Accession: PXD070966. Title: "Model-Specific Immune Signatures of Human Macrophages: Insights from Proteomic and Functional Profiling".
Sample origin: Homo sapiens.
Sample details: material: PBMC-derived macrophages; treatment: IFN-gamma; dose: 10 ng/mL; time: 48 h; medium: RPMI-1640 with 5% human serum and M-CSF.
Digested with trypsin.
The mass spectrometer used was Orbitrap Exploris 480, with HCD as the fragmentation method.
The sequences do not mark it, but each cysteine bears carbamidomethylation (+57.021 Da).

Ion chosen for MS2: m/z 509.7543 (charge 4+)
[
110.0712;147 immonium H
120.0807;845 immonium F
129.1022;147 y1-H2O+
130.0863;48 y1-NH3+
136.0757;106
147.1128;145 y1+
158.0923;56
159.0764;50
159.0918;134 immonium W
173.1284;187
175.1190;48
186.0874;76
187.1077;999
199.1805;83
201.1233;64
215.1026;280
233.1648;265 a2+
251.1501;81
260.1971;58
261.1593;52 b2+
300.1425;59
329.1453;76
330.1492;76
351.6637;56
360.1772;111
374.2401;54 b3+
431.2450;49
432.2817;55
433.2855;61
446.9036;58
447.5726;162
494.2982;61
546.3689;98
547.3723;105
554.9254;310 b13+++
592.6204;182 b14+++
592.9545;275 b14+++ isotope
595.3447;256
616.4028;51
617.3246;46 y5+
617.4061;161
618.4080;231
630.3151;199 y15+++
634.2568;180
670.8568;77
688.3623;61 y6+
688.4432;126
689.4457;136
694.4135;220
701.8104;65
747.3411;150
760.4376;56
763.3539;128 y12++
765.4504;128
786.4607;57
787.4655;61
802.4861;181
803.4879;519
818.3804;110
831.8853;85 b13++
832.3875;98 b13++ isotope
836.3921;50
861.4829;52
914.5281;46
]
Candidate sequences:
  FLIHEQQEHWAQDLNK	99%
Elemental formula: C92H134N26O27
Error: -1.5 ppm
Share of listed intensity explained: 35%
Cleavages seen: 9 of 15
Observed mass: 2034.988 Da
Probably mixed in: EEQHQLAVTAYLK (3+, m/z 510.60): 260.1971 is y2+ | 494.2982 is y4+ | 595.3447 is y5+ | 694.4135 is y6+ | 765.4504 is y7+ | 836.3921 is b7+